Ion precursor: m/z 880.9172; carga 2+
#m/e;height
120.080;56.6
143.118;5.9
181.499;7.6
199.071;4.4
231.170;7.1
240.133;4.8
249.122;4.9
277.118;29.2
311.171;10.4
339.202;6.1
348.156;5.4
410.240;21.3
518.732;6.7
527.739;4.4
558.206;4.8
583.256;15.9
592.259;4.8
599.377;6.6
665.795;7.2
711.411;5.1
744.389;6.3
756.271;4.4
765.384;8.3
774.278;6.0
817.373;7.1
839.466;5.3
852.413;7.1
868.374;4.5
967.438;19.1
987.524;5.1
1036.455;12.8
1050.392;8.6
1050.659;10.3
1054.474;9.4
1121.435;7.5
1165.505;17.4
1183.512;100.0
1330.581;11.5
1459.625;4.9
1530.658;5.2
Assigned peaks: 231.170 y2 +VI | 339.202 b4 | 410.240 b5 +A | 765.384 b8 +PEE | 852.413 b9 +S | 967.438 b10 +D | 1054.474 b11 +S | 1183.512 b12 +E | 1330.581 b13 +F | 1459.625 b14 +E | 1530.658 b15 +A | 1036.455 b11-H2O | 1165.505 b12-H2O | 240.133 int(PAA) | 249.122 int(EF-CO) | 277.118 int(EF) | 311.171 int(PAAA) | 348.156 int(FEA) | 558.206 int(PEESD) | 120.080 F immonium
Peptide: VPAAAPEESDSEFEAVI (probable); PVAAAPEESDSEFEAVI (unlikely)
Modified residues: none | Formula: C77H117N17O30 | Theoretical neutral mass: 1759.8152 Da | Mass error: +2.6 ppm | Share of listed intensity explained: 72% | Source protein: Uncharacterized protein (KIW84_040770, A0A9D5AKI6) | Location: 140-156 | Neutral mass: 1759.820 Da | Residues whose order the peaks leave open: V1-A4, P6-E8, V16-I17

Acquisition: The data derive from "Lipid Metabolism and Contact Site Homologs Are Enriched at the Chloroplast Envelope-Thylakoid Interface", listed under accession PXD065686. Species of origin: Lathyrus oleraceus. Pea chloroplasts were lysed, and membranes were separated on discontinuous then continuous sucrose gradients. Fractions were TCA-precipitated, gel-loaded and digested in-gel with trypsin. Peptides were run by nano-LC-MS/MS on a CSH C18 column with an Orbitrap Eclipse and searched with Mascot. The sample: material: chloroplast membrane fraction; extract: sucrose gradient membrane fraction, in-gel tryptic digest. Proteolysis was carried out with trypsin. Instrument used: Orbitrap Eclipse.